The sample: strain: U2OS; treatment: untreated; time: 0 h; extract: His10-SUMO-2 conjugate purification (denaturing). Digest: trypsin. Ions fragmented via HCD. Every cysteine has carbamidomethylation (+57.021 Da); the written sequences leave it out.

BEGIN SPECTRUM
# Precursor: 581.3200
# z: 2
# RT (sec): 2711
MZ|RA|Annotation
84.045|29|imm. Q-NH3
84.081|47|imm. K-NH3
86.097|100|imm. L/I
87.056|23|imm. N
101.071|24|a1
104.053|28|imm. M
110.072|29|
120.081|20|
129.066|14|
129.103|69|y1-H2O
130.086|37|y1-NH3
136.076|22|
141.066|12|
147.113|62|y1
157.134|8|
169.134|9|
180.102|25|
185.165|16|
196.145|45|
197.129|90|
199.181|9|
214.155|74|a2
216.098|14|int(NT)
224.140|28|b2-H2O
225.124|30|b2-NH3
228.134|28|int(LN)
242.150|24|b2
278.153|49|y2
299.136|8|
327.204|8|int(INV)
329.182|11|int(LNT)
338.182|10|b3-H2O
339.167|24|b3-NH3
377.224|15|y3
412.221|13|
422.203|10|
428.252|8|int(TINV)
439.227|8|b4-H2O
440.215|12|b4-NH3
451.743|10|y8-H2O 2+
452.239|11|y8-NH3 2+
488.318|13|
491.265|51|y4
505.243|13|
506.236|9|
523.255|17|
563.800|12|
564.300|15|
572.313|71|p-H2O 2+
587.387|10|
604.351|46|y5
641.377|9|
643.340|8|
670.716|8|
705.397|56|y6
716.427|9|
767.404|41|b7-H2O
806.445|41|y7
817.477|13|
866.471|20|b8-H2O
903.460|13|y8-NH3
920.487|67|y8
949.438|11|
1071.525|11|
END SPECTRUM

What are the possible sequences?
1) QLNTTINVMK, probability 99%